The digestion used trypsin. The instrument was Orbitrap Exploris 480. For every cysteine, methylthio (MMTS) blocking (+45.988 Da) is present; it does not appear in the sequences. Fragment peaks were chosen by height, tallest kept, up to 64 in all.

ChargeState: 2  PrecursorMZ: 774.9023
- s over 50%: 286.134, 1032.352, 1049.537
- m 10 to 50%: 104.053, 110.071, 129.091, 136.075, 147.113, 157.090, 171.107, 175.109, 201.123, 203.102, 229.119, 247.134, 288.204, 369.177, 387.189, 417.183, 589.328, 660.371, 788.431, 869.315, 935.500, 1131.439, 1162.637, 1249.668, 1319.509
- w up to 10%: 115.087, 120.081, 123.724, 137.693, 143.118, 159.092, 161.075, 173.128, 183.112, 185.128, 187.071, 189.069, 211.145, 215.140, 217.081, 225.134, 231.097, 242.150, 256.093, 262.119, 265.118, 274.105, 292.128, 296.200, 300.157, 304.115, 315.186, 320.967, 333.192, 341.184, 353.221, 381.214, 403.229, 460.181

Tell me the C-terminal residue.
R = arginine.

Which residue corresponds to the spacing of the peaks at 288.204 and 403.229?
The spacing of 115.025 matches aspartate (D), whose residue mass is 115.027.

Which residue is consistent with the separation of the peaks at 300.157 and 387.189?
Observed difference: 87.032. Matching residue: serine (S). Residue mass: 87.032.

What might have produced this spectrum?
LGESINFQASVDLR
Conf.: 99%

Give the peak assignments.
Imm-F (120.081); a2+ (143.118); internal-SI-CO (173.128); internal-SI-H2O (183.112); internal-GE (187.071); internal-SI (201.123); internal-ES (217.081); internal-DL (229.119); internal-GES-H2O (256.093); internal-NF (262.119); internal-GES (274.105); y2+ (288.204); b3+ (300.157); b4-H2O+ (369.177); b4+ (387.189); y3+ (403.229); y5+ (589.328); y6+ (660.371); y7+ (788.431); y8+ (935.500); y9+ (1049.537); y10+ (1162.637); y11+ (1249.668)

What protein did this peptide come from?
Zona pellucida sperm-binding protein 3 (AOXY_G29613, A0AAD8FTQ6, Acipenser oxyrinchus), residues 280 to 293.

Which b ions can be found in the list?
b3 and b4.